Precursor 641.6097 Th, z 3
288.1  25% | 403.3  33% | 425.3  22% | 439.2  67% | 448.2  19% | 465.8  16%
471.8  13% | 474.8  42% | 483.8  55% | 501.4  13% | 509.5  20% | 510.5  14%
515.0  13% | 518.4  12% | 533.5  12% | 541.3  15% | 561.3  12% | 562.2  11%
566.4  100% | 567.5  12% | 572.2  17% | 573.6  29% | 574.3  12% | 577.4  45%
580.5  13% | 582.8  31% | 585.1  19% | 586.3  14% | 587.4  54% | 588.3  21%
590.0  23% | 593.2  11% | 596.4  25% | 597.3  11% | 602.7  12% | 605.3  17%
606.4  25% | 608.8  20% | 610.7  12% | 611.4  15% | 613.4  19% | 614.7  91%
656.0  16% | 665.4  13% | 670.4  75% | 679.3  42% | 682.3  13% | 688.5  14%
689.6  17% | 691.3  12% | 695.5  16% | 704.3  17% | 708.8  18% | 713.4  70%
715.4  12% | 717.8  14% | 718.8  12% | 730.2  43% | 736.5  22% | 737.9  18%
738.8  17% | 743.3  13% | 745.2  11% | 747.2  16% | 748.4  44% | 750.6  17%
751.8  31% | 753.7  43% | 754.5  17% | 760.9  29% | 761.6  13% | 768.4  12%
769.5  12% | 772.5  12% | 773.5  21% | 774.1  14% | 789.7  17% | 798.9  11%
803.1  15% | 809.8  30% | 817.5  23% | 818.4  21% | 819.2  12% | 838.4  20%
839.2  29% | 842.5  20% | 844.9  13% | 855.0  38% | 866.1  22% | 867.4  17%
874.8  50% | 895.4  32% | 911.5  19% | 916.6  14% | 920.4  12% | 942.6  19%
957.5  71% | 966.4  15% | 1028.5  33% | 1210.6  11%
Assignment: HDSSYGTFAS(fo)EFYDLR
Certainty: very likely, 90%
Modified residues: formylation on S10
Formula: C86H115N21O30
Matched intensity: 37%
Bond coverage: 8 of 15
Protein match: DOMON domain-containing protein FRRS1L (Frrs1l, B1AXV0)
Species: Mus musculus
Measured neutral mass: 1921.807 Da
Order not fixed by the main ion series: H1-T7, D14-L15
Peak identities: {"y3": 403.3, "b8-H2O^2+": 439.2, "b8^2+": 448.2, "b9-H2O^2+": 474.8, "b9^2+": 483.8, "y8^2+": 515.0, "b10^2+": 541.3, "y4": 566.4, "y4 13C": 567.5, "b5-H2O": 572.2, "b12-H2O^2+": 670.4, "b12^2+": 679.3, "y5": 713.4, "b7": 748.4, "b13-H2O^2+": 751.8, "b13^2+": 760.9, "y6": 842.5, "b15^2+": 874.8, "b8": 895.4, "y7": 957.5, "b9": 966.4, "y8": 1028.5}

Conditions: Species in the dataset: Mus musculus and Rattus norvegicus. Recorded for this sample: method: Orbitrap Elite, nanoLC-MS/MS, CID top-10, positive; genotype: wild type; treatment: affinity purification with anti-GluA1-4 antibody mix. The digest was prepared with trypsin. Fragmentation was done with CID. Low-resolution MS/MS; allow 0.5 m/z on fragment masses.